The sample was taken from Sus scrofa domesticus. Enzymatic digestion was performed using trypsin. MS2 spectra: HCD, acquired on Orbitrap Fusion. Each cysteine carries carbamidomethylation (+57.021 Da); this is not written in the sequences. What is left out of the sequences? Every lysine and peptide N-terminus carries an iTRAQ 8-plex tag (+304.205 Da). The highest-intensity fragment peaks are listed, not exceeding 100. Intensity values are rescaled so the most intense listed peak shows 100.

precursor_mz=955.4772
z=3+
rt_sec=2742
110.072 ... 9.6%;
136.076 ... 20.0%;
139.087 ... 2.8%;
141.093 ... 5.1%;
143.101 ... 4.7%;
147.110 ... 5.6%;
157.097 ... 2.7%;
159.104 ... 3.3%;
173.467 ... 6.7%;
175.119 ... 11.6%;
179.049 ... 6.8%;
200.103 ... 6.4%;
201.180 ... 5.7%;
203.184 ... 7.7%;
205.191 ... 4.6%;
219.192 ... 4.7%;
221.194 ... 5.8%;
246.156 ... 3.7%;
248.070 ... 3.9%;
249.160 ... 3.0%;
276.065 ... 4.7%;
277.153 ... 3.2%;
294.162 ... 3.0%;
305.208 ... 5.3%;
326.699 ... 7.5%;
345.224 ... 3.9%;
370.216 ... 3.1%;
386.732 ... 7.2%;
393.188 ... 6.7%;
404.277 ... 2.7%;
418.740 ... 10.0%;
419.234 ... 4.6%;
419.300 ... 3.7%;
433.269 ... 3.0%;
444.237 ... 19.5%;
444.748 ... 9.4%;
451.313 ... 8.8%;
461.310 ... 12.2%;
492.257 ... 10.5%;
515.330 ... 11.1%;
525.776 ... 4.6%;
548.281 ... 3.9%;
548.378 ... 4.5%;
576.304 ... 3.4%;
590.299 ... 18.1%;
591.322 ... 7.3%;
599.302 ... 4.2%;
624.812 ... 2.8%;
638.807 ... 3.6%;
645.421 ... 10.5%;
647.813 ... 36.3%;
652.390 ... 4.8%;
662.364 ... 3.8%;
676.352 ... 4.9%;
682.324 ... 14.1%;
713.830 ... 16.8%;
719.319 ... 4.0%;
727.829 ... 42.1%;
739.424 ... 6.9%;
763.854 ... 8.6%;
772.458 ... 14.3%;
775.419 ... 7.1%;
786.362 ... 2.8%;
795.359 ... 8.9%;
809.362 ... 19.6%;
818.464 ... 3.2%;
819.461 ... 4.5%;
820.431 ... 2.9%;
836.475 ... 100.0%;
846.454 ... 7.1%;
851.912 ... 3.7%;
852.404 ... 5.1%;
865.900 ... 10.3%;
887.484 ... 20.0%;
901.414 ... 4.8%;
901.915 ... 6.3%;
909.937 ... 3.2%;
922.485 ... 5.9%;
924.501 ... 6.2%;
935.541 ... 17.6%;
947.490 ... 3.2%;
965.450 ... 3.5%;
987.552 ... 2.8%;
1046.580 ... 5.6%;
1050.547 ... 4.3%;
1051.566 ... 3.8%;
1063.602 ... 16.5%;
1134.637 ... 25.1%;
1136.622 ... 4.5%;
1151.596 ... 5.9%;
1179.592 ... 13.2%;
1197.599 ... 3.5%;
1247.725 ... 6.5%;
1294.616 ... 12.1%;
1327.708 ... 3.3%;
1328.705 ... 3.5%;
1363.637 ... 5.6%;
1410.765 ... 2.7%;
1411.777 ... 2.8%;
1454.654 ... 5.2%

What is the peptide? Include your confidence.
RPVDDYEN[Deamidated]CYLAQVPSHAVVAR
P(correct): 99%

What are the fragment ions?
175.119 = y1, 246.156 = y2, 345.224 = y3, 515.330 = y5, 652.390 = y6, 326.699 = y6 2+, 739.424 = y7, 370.216 = y7 2+, 836.475 = y8, 418.740 = y8 2+, 935.541 = y9, 1063.602 = y10, 1134.637 = y11, 1247.725 = y12, 1410.765 = y13, 461.310 = b1, 772.458 = b4, 386.732 = b4 2+, 887.484 = b5, 1050.547 = b6, 525.776 = b6 2+, 1179.592 = b7, 590.299 = b7 2+, 1294.616 = b8, 647.813 = b8 2+, 1454.654 = b9, 727.829 = b9 2+, 809.362 = b10 2+, 865.900 = b11 2+, 901.414 = b12 2+, 965.450 = b13 2+, 818.464 = y8-H2O, 1046.580 = y10-NH3, 638.807 = b8-H2O 2+, 719.319 = b9-NH3 2+, 1151.596 = a7, 200.103 = int. AQ, 248.070 = int. N[Deamidated]C-CO, 249.160 = int. YL-CO, 276.065 = int. N[Deamidated]C, 277.153 = int. YL, 393.188 = int. PSHA, 492.257 = int. PSHAV, 591.322 = int. PSHAVV, 110.072 = imm H, 136.076 = imm Y, 901.915 = b12 2+ isotope, 1411.777 = y13 isotope

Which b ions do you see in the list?
b1, b4, b5, b6, b7, b8, b9, b10, b11, b12 and b13.

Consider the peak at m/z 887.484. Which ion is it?
It is b5 at m/z 887.484: the first 5 residues (RPVDD), charge 1+.